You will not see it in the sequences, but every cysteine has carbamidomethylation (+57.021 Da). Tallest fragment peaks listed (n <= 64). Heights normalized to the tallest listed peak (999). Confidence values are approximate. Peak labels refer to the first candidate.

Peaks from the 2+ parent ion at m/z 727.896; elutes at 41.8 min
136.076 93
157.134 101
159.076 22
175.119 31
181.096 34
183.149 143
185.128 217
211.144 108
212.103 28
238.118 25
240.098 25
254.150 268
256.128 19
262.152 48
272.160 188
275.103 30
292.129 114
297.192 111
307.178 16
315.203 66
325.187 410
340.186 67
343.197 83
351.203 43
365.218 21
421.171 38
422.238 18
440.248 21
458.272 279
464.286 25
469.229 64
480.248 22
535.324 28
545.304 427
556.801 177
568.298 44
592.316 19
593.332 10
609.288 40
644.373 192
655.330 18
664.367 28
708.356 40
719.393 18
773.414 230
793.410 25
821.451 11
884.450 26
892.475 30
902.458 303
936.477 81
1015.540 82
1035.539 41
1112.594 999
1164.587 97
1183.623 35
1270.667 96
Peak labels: {"157.134": "a(2)", "159.076": "int. AS", "175.119": "y(1)", "183.149": "int. PI-CO", "185.128": "b(2)", "211.144": "int. PI", "238.118": "int. SAP-H2O", "254.150": "b(3)-H2O", "256.128": "int. SAP", "262.152": "y(2)", "272.160": "b(3)", "315.203": "a(4)", "325.187": "b(4)-H2O", "340.186": "int. PIE", "343.197": "b(4)", "422.238": "b(5)-H2O", "440.248": "b(5)", "458.272": "y(4)", "469.229": "int. PIEE", "535.324": "b(6)-H2O", "545.304": "y(5)", "556.801": "y(10) 2+", "568.298": "int. PIEEV", "592.316": "y(11) 2+", "644.373": "y(6)", "655.330": "int. PIEEVS", "664.367": "b(7)-H2O", "773.414": "y(7)", "793.410": "b(8)-H2O", "884.450": "y(8)-H2O", "892.475": "b(9)-H2O", "902.458": "y(8)", "1015.540": "y(9)", "1112.594": "y(10)", "1183.623": "y(11)", "1270.667": "y(12)"}
ID: LASAPIEEVSPVSR, high
PTMs: none | Molecular formula: C63H107N17O22 | Calculated mass: 1453.7777 Da | Share of listed intensity explained: 84% | Cleavages seen: 11 of 13 | Species: Homo sapiens | Measured neutral mass: 1453.777 Da | Stretches of unproven order: L1-A2, P11-V12

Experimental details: Species sampled: Homo sapiens. Fragmentation by HCD.